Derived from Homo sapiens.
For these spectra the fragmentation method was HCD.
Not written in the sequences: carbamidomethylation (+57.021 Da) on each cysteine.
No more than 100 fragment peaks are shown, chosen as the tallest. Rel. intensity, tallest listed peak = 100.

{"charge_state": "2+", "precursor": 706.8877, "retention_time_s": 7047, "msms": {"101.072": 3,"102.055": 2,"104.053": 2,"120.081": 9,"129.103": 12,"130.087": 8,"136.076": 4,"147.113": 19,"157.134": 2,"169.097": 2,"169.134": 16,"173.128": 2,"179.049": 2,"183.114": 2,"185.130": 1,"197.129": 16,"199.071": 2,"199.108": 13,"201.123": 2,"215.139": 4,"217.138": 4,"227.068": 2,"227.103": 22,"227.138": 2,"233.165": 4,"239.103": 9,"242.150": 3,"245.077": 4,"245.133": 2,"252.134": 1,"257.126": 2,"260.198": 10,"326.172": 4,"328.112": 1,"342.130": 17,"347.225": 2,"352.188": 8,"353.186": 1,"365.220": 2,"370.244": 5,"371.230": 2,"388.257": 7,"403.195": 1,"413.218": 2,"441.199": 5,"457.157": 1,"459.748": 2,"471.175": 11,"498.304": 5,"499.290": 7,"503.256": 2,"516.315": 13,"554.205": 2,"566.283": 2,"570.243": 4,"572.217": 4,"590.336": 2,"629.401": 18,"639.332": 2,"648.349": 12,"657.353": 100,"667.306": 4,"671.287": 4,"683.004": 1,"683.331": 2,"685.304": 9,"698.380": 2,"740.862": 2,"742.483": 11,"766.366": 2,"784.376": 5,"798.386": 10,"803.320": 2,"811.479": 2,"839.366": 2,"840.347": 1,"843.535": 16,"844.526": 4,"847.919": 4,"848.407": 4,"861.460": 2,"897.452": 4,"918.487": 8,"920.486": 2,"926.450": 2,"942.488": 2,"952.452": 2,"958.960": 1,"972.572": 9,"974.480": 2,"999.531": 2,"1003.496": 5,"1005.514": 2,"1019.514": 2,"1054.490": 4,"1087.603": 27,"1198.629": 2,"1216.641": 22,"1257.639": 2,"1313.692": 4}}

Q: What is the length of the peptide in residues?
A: 12 residues in total.

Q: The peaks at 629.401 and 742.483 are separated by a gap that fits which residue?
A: Observed difference: 113.082. Matching residue: leucine or isoleucine (L/I). Residue mass: 113.084.

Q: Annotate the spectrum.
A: y1+ +K 147.113 | y2+ +I 260.198 | y3+ +Q 388.257 | y4+ +Q 516.315 | y5+ +I 629.401 | y6+ +L 742.483 | y7+ +T 843.535 | y8+ +E 972.572 | y9+ +D 1087.603 | y10+ +E 1216.641 | y11+ +P 1313.692 | y11++ 657.353 | b2+ +VP 197.129 | b3+ +E 326.172 | b4+ +D 441.199 | b5+ +E 570.243 | b6+ +T 671.287 | b7+ +L 784.376 | b8+ +I 897.452 | y1-H2O+ 129.103 | y1-NH3+ 130.087 | y3-H2O+ 370.244 | y3-NH3+ 371.230 | y4-H2O+ 498.304 | y4-NH3+ 499.290 | y10-H2O+ 1198.629 | y11-H2O++ 648.349 | b7-H2O+ 766.366 | a2+ 169.134 | prec-NH3++ 698.380 | int PE-CO 199.108 | int TL 215.139 | int ED-H2O 227.068 | int PE 227.103 | int IQ 242.150 | int ED 245.077 | int QQ 257.126 | int PED 342.130 | int PEDE 471.175 | int PEDETL 685.304 | imm. Q 101.072 | imm. E 102.055

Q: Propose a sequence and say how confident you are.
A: VPEDETLIQQIK
Probability correct: 99%
Could also be: none close